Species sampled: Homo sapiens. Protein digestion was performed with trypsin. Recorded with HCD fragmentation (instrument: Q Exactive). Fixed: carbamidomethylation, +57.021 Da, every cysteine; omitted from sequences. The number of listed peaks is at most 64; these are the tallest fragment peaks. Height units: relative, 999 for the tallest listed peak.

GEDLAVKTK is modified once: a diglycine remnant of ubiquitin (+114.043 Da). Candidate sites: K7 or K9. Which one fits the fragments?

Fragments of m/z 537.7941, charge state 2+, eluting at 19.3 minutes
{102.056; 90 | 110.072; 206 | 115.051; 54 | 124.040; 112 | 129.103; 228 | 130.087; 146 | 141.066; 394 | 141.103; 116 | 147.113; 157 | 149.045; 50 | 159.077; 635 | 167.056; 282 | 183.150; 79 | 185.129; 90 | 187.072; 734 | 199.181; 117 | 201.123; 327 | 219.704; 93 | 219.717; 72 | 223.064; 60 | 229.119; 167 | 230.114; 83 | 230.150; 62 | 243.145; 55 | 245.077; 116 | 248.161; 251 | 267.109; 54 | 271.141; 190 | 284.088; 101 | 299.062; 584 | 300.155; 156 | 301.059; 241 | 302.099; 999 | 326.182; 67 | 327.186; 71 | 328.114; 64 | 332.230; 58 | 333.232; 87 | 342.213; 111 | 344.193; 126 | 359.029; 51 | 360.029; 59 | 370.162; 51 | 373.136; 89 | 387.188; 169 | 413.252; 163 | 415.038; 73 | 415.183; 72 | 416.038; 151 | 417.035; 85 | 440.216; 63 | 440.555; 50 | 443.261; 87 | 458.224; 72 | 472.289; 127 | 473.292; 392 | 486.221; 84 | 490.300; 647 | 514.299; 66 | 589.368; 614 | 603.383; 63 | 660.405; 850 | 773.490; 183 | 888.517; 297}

Supporting ion data: y1 at 147.113 and y2 at 248.161. Fit: K7, not K9. The modification resides on K7; written in full, GEDLAVK[GG]TK.

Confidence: confident
Assigned peaks: immonium E 102.056, y1-H2O 129.103, y1-NH3 130.087, y1 147.113, a2 159.077, int(LA) 185.129, b2 187.072, int(DL-CO) 201.123, int(DL) 229.119, y2-H2O 230.150, int(ED) 245.077, y2 248.161, b3-H2O 284.088, int(DLA) 300.155, b3 302.099, int(K[GG]T-H2O) 326.182, int(VK[GG]) 342.213, int(K[GG]T) 344.193, a4 387.188, int(AVK[GG]) 413.252, b4 415.183, int(VK[GG]T) 443.261, a5 458.224, y3-H2O 472.289, b5 486.221, y3 490.300, int(AVK[GG]T) 514.299, y4 589.368, y5 660.405, y6 773.490, y7 888.517